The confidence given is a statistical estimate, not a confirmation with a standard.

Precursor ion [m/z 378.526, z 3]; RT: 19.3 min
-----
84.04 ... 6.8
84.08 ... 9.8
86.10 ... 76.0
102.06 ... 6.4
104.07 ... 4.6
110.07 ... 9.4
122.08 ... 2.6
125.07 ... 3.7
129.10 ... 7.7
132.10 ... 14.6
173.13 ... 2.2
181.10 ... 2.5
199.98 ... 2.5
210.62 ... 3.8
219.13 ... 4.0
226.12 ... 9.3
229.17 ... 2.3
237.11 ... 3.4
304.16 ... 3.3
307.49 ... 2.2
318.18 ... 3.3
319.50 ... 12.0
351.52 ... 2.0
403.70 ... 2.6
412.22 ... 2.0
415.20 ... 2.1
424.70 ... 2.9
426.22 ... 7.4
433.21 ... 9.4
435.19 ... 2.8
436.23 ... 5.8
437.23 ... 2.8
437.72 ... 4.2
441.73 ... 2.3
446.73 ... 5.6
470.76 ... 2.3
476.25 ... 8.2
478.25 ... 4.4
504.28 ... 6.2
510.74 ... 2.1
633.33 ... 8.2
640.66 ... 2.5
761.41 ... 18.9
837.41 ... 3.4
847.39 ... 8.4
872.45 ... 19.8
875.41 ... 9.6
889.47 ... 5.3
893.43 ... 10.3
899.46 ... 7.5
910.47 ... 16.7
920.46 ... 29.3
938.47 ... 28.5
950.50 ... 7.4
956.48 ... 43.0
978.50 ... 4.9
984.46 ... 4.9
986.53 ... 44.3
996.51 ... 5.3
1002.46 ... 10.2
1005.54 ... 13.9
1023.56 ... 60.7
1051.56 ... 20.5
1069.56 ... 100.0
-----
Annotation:
m/z 132.10: y1+ +I
m/z 219.13: y2+ +S
m/z 504.28: y4+ +RE
m/z 633.33: y5+ +E
m/z 761.41: y6+ +K
m/z 889.47: y7+ +Q
m/z 986.53: y8+ +P
m/z 1002.46: b8+
m/z 872.45: y7-NH3+
m/z 436.23: y7-H2O++
m/z 181.10: b2-CH4SO+
m/z 938.47: b8-CH4SO+
m/z 984.46: b8-H2O+
m/z 84.04: immonium E-H2O
m/z 84.08: immonium K-NH3
m/z 86.10: immonium L/I
m/z 102.06: immonium E
Putative IDs:
1. M(ox)PQKERESI 99%
Formula: C46H80N14O17S
Calculated mass: 1132.5547 Da
Share of listed intensity explained: 36%
Cleavages seen: 7 of 8
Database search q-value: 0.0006
Protein: Eukaryotic initiation factor 4A-III (EIF4A3, P38919)
Protein's organism: Homo sapiens
Neutral mass: 1132.556 Da
Residues whose order the peaks leave open: R6-E7

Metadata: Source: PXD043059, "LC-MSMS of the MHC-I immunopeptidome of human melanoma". Organism(s): Homo sapiens. Sample details: extract: MHC class I immunoprecipitated peptides. The peptides were measured without protease digestion. These spectra were measured on orbitrap.